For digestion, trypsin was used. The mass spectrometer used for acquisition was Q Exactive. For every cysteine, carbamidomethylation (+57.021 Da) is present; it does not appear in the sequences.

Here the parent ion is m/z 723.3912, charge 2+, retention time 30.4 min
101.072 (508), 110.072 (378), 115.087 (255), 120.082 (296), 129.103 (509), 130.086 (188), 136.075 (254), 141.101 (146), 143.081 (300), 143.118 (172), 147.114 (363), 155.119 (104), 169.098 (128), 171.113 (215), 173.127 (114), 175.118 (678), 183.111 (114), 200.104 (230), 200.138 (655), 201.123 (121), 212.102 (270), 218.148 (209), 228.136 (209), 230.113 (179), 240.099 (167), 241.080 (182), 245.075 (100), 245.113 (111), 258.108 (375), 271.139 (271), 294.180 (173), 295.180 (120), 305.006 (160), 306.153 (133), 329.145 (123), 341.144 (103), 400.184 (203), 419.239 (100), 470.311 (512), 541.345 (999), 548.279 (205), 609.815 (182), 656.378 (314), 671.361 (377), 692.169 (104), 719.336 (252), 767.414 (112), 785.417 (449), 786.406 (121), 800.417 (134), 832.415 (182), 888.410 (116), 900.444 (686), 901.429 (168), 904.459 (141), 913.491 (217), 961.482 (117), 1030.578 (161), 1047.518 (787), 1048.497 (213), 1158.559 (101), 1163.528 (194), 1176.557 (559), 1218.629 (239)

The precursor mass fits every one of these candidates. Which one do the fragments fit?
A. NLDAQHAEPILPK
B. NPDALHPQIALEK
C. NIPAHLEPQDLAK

Option: C; peptide: NIPAHLEPQDLAK. Matched b and y ions stand at 3 for A, 2 for B and 7 for C.

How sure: 0.99
Peak labels: 200.138 [a2]; 129.103 [y1-H2O]; 110.072 [immonium H]; 671.361 [y6]; 147.114 [y1]; 1218.629 [y11]; 913.491 [y8]; 228.136 [b2]; 218.148 [y2]; 130.086 [y1-NH3]; 609.815 [y11++]; 800.417 [y7]; 201.123 [y2-NH3]